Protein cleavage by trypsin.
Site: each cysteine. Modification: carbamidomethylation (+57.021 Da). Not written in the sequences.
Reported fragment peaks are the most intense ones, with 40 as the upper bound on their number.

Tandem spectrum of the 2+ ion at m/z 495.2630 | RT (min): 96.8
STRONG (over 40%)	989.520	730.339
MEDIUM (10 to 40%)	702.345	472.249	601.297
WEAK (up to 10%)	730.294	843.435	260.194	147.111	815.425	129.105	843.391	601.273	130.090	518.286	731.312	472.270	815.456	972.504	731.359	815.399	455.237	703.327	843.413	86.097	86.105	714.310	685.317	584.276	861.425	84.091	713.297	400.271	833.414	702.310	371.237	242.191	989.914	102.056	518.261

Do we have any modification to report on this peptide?
None to report.

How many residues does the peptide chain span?
8 residues.

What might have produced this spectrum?
RLSDEEIK (98%)

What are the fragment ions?
y1 +K = 147.111 | y2 +I = 260.194 | y4 +EE = 518.286 | y7 +LSD = 833.414 | b4 = 472.249 | b5 +E = 601.297 | b6 +E = 730.339 | b7 +I = 843.413 | y6-NH3 = 703.327 | y7-H2O = 815.425 | b5-NH3 = 584.276 | b6-NH3 = 713.297 | prec = 989.520 | immonium L/I = 86.097

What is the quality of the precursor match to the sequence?
The calculated m/z comes out at 495.2667, for an error of -7.5 ppm.

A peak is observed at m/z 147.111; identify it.
m/z 147.111 is identified as y1, representing the last residue (K), charge 1+.